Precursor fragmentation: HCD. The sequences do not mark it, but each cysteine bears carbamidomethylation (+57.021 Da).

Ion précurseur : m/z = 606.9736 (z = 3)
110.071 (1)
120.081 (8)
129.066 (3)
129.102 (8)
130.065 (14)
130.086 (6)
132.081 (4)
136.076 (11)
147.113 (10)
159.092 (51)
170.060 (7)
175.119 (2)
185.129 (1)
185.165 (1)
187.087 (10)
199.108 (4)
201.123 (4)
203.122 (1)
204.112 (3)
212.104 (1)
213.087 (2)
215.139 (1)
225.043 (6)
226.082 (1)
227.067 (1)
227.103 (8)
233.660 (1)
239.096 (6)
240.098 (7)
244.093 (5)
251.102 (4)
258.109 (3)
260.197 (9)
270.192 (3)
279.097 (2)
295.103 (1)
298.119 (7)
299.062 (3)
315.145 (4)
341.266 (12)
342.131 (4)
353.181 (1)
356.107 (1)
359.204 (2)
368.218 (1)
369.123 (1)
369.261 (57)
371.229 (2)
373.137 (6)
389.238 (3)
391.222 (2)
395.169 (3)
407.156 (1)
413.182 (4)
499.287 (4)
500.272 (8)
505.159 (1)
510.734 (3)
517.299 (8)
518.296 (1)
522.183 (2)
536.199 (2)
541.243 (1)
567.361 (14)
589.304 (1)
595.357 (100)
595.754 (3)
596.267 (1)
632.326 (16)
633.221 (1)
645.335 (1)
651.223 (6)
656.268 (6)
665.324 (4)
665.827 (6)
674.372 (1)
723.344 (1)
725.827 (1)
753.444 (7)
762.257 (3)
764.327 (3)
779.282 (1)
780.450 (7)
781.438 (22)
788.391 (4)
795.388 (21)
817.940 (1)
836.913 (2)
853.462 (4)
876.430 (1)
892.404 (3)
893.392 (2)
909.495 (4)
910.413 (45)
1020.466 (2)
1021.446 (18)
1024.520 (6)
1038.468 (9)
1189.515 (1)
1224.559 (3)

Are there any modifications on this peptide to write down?
No.

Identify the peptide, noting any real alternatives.
RIVPEWQDYDQEIK (near certain)

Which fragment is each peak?
* 129.102 = y1-H2O
* 130.086 = y1-NH3
* 136.076 = imm(Y)
* 147.113 = y1
* 159.092 = imm(W)
* 199.108 = int. PE-CO
* 227.103 = int. PE
* 233.660 = b4++
* 240.098 = int. QE-H2O
* 244.093 = int. QD
* 251.102 = int. DY-CO
* 258.109 = int. QE
* 260.197 = y2
* 270.192 = b2
* 279.097 = int. DY
* 315.145 = int. WQ
* 341.266 = a3
* 369.261 = b3
* 371.229 = y3-H2O
* 373.137 = int. DQE
* 389.238 = y3
* 391.222 = b6++
* 395.169 = int. PEW-H2O
* 407.156 = int. QDY
* 413.182 = int. PEW
* 499.287 = y4-H2O
* 500.272 = y4-NH3
* 510.734 = y8-H2O++
* 517.299 = y4
* 522.183 = int. QDYD
* 536.199 = int. YDQE
* 541.243 = int. PEWQ
* 567.361 = a5
* 595.357 = b5
* 632.326 = y5
* 656.268 = int. PEWQD
* 725.827 = y11++
* 753.444 = a6
* 781.438 = b6
* 795.388 = y6
* 892.404 = y7-H2O
* 893.392 = y7-NH3
* 909.495 = b7
* 910.413 = y7
* 1020.466 = y8-H2O
* 1021.446 = y8-NH3
* 1024.520 = b8
* 1038.468 = y8
* 1224.559 = y9

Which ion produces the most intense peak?
The identity of the m/z 595.357 peak is b5: the first 5 residues (RIVPE), charge 1+.

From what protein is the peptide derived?
UDP-glucose:glycoprotein glucosyltransferase 1 (UGGT1, Q9NYU2), residues 1508 to 1521.

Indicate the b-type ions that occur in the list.
b2, b3, b4, b5, b6, b7 and b8.

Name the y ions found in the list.
y1, y2, y3, y4, y5, y6, y7, y8, y9 and y11.